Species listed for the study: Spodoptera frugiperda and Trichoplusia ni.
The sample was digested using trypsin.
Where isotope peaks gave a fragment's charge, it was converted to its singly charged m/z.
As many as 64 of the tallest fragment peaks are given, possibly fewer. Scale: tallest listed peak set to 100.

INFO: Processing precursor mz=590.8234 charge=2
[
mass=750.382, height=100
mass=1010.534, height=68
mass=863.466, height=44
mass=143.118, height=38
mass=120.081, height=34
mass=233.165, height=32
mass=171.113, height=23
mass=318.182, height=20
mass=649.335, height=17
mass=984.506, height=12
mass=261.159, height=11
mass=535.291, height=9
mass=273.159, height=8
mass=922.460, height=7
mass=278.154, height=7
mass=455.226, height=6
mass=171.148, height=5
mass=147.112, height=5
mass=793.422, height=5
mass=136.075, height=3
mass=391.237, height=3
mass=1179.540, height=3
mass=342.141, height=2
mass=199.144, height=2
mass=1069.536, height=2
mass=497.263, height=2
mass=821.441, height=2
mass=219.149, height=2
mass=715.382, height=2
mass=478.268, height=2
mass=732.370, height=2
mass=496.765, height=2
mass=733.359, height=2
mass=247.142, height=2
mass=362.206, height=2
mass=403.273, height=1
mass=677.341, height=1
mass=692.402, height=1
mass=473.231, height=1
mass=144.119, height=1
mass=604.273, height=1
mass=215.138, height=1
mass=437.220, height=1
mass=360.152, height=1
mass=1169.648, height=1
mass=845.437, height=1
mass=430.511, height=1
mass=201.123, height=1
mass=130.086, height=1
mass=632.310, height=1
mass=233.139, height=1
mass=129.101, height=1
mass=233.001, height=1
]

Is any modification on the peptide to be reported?
No, none to report.

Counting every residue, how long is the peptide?
11 residues long.

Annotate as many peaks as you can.
* 750.382 = y7
* 1010.534 = y9
* 863.466 = y8
* 143.118 = a2
* 120.081 = immonium F
* 233.165 = int FI-CO
* 171.113 = b2
* 318.182 = b3
* 649.335 = y6
* 261.159 = int FI
* 535.291 = y5
* 278.154 = y2
* 147.112 = y1
* 391.237 = y3
* 497.263 = y9-NH3^2
* 219.149 = int VF-CO
* 478.268 = y4
* 732.370 = y7-H2O
* 496.765 = y9-H2O^2
* 733.359 = y7-NH3
* 247.142 = int VF
* 362.206 = int FIT
* 215.138 = int IT
* 360.152 = int TNGS
* 201.123 = int SI
* 130.086 = y1-NH3
* 632.310 = y6-NH3
* 129.101 = y1-H2O

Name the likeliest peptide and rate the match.
AVFITNGSIMK (very strong)